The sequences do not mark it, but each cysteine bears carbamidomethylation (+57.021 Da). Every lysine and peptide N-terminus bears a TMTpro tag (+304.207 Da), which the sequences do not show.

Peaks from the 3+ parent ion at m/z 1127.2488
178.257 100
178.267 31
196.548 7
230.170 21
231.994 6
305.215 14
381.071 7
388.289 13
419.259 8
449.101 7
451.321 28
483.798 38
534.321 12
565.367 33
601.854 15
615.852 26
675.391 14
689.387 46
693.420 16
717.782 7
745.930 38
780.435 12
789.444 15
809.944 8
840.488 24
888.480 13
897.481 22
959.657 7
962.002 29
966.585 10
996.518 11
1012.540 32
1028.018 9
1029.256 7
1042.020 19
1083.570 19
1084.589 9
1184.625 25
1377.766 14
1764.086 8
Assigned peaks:
451.321 y_1 +K
565.367 y_2 +N
693.420 y_3 +Q
840.488 y_4 +F
1012.540 y_6 +GD
1083.570 y_7 +A
1184.625 y_8 +T
419.259 b_1 +N
966.585 b_3 +KD
483.798 b_3++
534.321 b_4++ +T
615.852 b_5++ +Y
1377.766 b_6 +F
689.387 b_6++
745.930 b_7++ +L
789.444 b_8++ +S
897.481 b_10++ +SE
962.002 b_11++ +E
1042.020 b_12++ +C
780.435 b_8-H2O++
888.480 b_10-H2O++
305.215 intact tag
First choice: NKDTYFLSSEECITAGDFQNK
Certainty: secure, 99%
PTMs: only the fixed ones; Precursor mass error: +0.7 ppm; Matched intensity: 63%; Measured neutral mass: 3378.725 Da; Stretches of unproven order: K2-D3, S9-E10, G16-D17

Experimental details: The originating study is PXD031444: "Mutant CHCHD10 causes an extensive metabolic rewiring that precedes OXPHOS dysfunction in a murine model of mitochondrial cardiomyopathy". organism=Mus musculus. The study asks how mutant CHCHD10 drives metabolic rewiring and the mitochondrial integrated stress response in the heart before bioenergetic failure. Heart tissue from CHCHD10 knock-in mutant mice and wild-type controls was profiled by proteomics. Conditions of this sample: material: heart. Protein cleavage by trypsin. Instrument: Orbitrap Fusion Lumos, HCD.